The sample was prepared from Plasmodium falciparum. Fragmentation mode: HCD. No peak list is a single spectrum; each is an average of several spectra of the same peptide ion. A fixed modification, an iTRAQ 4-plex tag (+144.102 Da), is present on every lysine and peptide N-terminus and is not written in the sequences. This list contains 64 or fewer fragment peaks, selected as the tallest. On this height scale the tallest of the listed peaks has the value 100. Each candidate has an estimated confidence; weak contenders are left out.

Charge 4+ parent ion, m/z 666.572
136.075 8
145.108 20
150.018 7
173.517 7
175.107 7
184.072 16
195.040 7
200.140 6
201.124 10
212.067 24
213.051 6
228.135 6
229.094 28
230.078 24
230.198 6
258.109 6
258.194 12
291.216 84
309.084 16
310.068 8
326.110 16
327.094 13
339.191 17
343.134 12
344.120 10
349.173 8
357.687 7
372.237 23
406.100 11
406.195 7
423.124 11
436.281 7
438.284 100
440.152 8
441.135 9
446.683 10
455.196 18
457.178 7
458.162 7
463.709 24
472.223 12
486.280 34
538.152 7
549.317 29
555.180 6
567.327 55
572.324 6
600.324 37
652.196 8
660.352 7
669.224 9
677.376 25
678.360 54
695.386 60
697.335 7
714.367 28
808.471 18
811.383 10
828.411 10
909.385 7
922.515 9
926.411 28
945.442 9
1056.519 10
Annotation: 438.284 = y2, 291.216 = y1, 695.386 = y4, 567.327 = y3, 678.360 = y4-NH3, 600.324 = b4, 486.280 = b3, 549.317 = y3-H2O, 926.411 = b7-NH3, 229.094 = int NN, 714.367 = b5, 677.376 = y4-H2O, 230.078 = int ND, 372.237 = b2, 145.108 = cleaved tag, 808.471 = y5, 339.191 = y4-H2O^2, 258.194 = b1, 343.134 = int NNN, 1056.519 = b8, 344.120 = int NND, 828.411 = b6, 811.383 = b6-NH3, 922.515 = y6, 457.178 = int NNNN, 458.162 = int NNND, 697.335 = b5-NH3, 572.324 = a4, 200.140 = int IN-CO, 228.135 = int IN, 258.109 = int QE, 230.198 = a1
Best candidate: INNNNNDINDNNNNNIQEFK
Reliability: 99%
Chemical formula: C103[13C]6H171N35[15N]2O41
Cleavages seen: 13 of 19
Order not shown by the fragments: D7-I8, N9-N14